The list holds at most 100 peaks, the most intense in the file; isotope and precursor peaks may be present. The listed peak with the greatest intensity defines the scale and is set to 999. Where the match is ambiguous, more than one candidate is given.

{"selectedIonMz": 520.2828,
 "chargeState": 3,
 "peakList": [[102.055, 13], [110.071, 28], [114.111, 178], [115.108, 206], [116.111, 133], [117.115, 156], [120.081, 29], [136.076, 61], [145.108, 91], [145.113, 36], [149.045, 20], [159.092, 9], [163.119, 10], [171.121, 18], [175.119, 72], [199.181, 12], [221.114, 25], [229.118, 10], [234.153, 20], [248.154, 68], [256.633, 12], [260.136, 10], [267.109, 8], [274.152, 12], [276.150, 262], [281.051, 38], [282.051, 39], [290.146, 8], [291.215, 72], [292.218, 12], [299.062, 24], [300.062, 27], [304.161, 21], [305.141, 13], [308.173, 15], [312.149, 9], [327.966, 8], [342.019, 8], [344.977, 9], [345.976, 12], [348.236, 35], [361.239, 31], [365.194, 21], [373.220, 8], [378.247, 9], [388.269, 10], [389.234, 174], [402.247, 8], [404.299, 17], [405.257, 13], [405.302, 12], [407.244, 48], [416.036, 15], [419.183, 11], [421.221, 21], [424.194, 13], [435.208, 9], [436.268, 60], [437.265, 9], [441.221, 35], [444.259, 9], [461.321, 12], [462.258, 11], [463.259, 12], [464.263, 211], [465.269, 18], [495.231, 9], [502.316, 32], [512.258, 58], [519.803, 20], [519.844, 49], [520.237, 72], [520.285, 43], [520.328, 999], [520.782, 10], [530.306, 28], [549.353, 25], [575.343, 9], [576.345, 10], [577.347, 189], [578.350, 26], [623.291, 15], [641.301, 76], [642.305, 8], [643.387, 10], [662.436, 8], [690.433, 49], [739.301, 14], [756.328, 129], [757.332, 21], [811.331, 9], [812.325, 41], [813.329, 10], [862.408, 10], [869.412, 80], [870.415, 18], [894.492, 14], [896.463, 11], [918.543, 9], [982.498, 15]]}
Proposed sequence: [iTRAQ4plex]-YGVIILDEAHER (confidence 99%)
Formula: C67[13C]3H111N18[15N]O21; Theoretical neutral mass: 1557.8273 Da; Intensity explained: 46%; Cleavages seen: 11 of 11; Order taken from the database: none
Fragment matches: 464.263 b3, 115.108 reporter, 577.347 b4, 114.111 reporter, 117.115 reporter, 116.111 reporter, 756.328 y6, 145.108 intact tag, 869.412 y7, 641.301 y5, 175.119 y1, 136.076 immonium Y, 436.268 a3, 512.258 y4, 690.433 b5, 520.285 precursor^3, 441.221 y3, 110.071 immonium H, 578.350 b4 isotope, 221.114 y3^2, 549.353 a4, 757.332 y6 isotope, 304.161 y2, 365.194 b2, 870.415 y7 isotope, 465.269 b3 isotope, 308.173 b1, 623.291 y5-H2O, 982.498 y8, 739.301 y6-NH3, 424.194 y3-NH3, 102.055 immonium E, 256.633 y4^2, 229.118 int(LD), 312.149 y5-H2O^2, 918.543 b7, 435.208 y7^2, 495.231 y4-NH3, 267.109 int(HE), 662.436 a5, 642.305 y5 isotope

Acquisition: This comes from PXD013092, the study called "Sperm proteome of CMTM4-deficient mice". The analysed material came from Mus musculus. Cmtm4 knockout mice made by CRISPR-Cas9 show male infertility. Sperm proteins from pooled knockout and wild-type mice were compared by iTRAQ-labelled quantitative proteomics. Sample conditions: material: sperm; itraq mix: Cmtm4 knockout and wild type. The proteins were cleaved with trypsin. Spectra were acquired on Q Exactive.